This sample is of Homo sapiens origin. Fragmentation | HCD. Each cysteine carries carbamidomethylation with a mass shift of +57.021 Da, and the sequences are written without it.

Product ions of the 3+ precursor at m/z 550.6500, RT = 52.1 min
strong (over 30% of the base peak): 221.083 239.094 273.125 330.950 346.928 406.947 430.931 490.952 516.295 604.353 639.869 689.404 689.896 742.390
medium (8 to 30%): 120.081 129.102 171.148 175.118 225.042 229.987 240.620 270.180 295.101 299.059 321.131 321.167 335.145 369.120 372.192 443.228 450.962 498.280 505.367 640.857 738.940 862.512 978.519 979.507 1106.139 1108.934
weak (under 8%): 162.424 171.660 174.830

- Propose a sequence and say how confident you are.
  [Acetyl]-MVVAVIPRPEPMLR - good

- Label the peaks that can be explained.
  - y1, 175.12
- VVA internal, 270.18
- b2, 273.13
- b3, 372.19
- b4, 443.23
- y8^2, 498.28
- y4, 516.30
- y10^2, 604.35
- y11^2, 639.87
- y12^2, 689.40
- y13^2, 738.94
- y6, 742.39
- y8-NH3, 978.52

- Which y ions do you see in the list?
  y1, y4, y6, y8, y10, y11, y12 and y13.

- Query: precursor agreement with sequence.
  That is an error of +7.6 ppm, since the calculated m/z is 550.6458.

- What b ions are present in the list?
  b2, b3 and b4.

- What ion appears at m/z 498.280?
  The annotation at m/z 498.280 is y8^2, which stands for the last 8 residues (PRPEPMLR), charge 2+.